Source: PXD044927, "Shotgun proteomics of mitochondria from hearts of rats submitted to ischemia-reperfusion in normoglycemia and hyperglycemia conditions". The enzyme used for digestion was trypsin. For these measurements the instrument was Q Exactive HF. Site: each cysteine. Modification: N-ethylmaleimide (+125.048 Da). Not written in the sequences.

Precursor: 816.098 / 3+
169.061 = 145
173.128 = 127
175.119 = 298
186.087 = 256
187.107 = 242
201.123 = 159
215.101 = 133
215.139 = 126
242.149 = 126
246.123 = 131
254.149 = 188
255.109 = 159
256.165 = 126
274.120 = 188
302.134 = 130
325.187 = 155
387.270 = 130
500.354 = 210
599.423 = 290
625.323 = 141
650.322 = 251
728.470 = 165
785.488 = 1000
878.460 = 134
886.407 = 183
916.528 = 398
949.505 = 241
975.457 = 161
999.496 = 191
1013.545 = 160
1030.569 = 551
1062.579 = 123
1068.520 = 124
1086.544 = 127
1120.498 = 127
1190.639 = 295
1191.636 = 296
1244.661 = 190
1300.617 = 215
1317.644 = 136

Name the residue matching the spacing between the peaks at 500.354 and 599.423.
The spacing of 99.069 matches valine (V), whose residue mass is 99.068.

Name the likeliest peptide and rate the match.
QTIPHYYLSVDVNMGEVLLVR 99%

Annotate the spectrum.
173.128 int. LS-CO, 175.119 y1, 187.107 int. SV, 201.123 int. LS, 215.101 int. VD, 215.139 int. TI, 302.134 int. SVD, 325.187 b3-H2O, 387.270 y3, 500.354 y4, 599.423 y5, 650.322 b11-H2O²⁺, 728.470 y6, 785.488 y7, 886.407 b7-NH3, 916.528 y8, 999.496 b8-NH3, 1013.545 y9-NH3, 1030.569 y9, 1244.661 y11, 1300.617 b11-NH3, 1317.644 b11